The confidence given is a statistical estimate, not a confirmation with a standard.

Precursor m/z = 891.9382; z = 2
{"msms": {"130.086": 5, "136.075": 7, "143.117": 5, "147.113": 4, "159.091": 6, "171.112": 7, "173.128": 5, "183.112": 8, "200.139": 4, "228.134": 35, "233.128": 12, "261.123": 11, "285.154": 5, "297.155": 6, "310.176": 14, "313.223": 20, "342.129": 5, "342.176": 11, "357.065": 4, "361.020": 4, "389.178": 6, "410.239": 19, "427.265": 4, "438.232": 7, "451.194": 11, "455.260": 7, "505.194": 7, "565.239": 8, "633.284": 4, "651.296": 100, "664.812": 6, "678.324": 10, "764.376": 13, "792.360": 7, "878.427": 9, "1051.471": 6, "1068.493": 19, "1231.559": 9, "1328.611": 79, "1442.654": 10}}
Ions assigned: 130.09 = y_1-NH3, 136.08 = imm. Y, 143.12 = a_2, 147.11 = y_1, 159.09 = imm. W, 171.11 = b_2, 200.14 = a_3, 228.13 = b_3, 233.13 = int. PY-CO, 261.12 = int. PY, 285.15 = int. GLN, 310.18 = y_2, 342.13 = int. PDE, 342.18 = int. GGLN, 427.27 = a_5, 438.23 = b_5-NH3, 451.19 = int. PYW(+3.99), 455.26 = b_5, 505.19 = int. PDEY, 565.24 = int. NPYW(+3.99), 633.28 = y_5-H2O, 651.30 = y_5, 664.81 = y_10 2+, 678.32 = int. PYW(+3.99)NI, 764.38 = y_6, 878.43 = y_7, 1051.47 = y_8-NH3, 1068.49 = y_8, 1231.56 = y_9, 1328.61 = y_10, 1442.65 = y_11
Peptide: LGGLNPYW(+3.99)NIPDEYK
Estimated confidence: probable
Elemental formula: C83H119N19O25; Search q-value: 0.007; From protein: Protein involved in gliding motility SprC (SAMN05444388_108160, A0A1M5RIS8); Order not shown by the fragments: L1-G2, P11-E13

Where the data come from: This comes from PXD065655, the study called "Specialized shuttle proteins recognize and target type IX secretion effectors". Species: Flavobacterium johnsoniae. Recorded for this sample: strain: CJ1827 (streptomycin-resistant derivative of ATCC 17061); material: cell lysate; medium: Casitone Yeast Extract (CYE); extract: anti-GFP co-immunoprecipitation after DSSO cross-linking. The enzyme used for digestion was trypsin. Instrument for these spectra: Q Exactive Plus. Charge deconvolution was applied to those fragments whose charge was readable.